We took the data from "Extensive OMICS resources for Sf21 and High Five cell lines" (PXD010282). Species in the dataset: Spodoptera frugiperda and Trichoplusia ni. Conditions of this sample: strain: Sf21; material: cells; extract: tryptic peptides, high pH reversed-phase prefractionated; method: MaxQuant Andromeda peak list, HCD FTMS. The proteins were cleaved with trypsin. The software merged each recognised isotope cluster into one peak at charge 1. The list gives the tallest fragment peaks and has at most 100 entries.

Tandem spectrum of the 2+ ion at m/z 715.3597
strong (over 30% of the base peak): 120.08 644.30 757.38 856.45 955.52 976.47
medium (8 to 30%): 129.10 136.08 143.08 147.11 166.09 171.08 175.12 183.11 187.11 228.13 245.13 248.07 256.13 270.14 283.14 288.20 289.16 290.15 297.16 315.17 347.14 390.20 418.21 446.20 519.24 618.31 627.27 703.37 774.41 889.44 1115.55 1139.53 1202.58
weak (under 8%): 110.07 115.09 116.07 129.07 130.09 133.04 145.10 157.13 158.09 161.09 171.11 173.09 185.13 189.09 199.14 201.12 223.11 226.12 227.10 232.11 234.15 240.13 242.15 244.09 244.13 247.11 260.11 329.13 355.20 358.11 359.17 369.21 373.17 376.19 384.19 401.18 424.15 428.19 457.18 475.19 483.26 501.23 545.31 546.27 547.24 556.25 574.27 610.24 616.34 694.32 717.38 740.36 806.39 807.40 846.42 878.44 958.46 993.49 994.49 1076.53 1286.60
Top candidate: AGVSC(cam)VVLPEENR [99%]
Molecular formula: C59H100N18O21S; Mass error: +1.2 ppm; Share of listed intensity explained: 50%; Backbone bonds with an ion: 11 of 12; Precursor neutral mass: 1428.705 Da
Matched peaks:
644.30	y(5)
856.45	y(7)
757.38	y(6)
955.52	y(8)
175.12	y(1)
1202.58	y(10)
289.16	y(2)
1115.55	y(9)
347.14	int(VSC(cam))
248.07	int(SC(cam))
627.27	y(5)-NH3
228.13	b(3)
187.11	int(VS)
418.21	y(3)
446.20	int(VSC(cam)V)
297.16	b(4)-H2O
315.17	b(4)
232.11	int(C(cam)V-CO)
260.11	int(C(cam)V)
457.18	b(5)-H2O
574.27	b(6)
475.19	b(5)
556.25	b(6)-H2O
244.13	int(GVS)
329.13	int(VSC(cam)-H2O)
359.17	int(C(cam)VV)
740.36	y(6)-NH3
133.04	imm. C(cam)
158.09	y(1)-NH3
226.12	int(GVS-H2O)
227.10	int(PE)
547.24	y(4)
129.07	b(2)
546.27	a(6)
244.09	int(EN)
199.14	int(VV)